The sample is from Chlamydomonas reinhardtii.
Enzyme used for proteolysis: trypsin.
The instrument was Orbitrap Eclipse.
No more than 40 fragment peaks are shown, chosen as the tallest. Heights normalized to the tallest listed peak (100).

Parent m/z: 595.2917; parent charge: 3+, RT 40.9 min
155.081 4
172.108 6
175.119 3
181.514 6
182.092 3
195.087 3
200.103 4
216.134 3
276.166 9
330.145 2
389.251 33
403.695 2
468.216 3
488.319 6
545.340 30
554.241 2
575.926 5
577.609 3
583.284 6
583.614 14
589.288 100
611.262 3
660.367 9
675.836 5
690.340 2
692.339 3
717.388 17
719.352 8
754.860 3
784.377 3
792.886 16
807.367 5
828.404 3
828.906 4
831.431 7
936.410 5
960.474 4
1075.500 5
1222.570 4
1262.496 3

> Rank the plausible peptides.
1. QAFSKFDENGDGVITR	0.99

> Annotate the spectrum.
172.108 (a(2)), 175.119 (y(1)), 182.092 (b(2)-H2O), 200.103 (b(2)), 216.134 (int SK), 276.166 (y(2)), 330.145 (b(3)-NH3), 389.251 (y(3)), 403.695 (b(7)-H2O++), 468.216 (b(8)-H2O++), 488.319 (y(4)), 545.340 (y(5)), 554.241 (b(10)-NH3++), 589.288 (precursor-H2O+++), 611.262 (b(11)-H2O++), 660.367 (y(6)), 675.836 (y(12)++), 692.339 (b(6)-NH3), 717.388 (y(7)), 719.352 (y(13)++), 754.860 (b(14)++), 784.377 (y(14)-NH3++), 792.886 (y(14)++), 807.367 (b(7)-NH3), 828.404 (y(15)++), 828.906 (y(15)++ 13C), 831.431 (y(8)), 936.410 (b(8)-NH3), 960.474 (y(9)), 1075.500 (y(10)), 1222.570 (y(11))

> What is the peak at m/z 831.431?
The peak at m/z 831.431 is assigned to y(8), which represents the last 8 residues (NGDGVITR), charge 1+.